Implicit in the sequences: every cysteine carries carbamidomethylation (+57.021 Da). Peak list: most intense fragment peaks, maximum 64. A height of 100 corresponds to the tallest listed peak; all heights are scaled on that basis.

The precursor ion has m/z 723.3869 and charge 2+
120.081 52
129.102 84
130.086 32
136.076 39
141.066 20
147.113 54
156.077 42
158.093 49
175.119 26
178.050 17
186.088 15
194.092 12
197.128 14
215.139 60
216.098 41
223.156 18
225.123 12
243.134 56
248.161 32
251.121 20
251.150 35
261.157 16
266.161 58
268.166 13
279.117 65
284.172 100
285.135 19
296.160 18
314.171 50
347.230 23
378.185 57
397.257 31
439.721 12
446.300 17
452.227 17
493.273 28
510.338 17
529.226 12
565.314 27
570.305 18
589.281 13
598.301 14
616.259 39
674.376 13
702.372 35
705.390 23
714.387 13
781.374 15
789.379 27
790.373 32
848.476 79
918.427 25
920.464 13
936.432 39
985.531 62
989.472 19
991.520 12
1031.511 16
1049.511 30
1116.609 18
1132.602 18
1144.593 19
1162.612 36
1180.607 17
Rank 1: ELAFHGSGHILHK
Probability: 99%
Modifications: none
Theoretical neutral mass: 1444.7575 Da
Explained intensity: 57%
Bonds covered: 8 of 12
Precursor neutral mass: 1444.759 Da
Stretches of unproven order: E1-L2, G6-H9
Annotated peaks:
284.172  y2
129.102  y1-H2O
848.476  y8
985.531  y9
215.139  a2
266.161  y2-H2O
243.134  b2
147.113  y1
120.081  immonium F
314.171  b3
936.432  b9
1162.612  b11
251.150  int(HI)
130.086  y1-NH3
397.257  y3
1049.511  b10
493.273  y9++
918.427  b9-H2O
285.135  int(FH)
1144.593  b11-H2O
1132.602  y10
223.156  int(HI-CO)
570.305  a5
296.160  b3-H2O
510.338  y4
1031.511  b10-H2O
781.374  b8-H2O
598.301  b5
714.387  precursor-H2O++
225.123  b2-H2O

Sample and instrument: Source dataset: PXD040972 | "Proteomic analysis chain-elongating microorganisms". Proteins were subjected to digestion with trypsin. MS2 spectra: HCD, acquired on Q Exactive.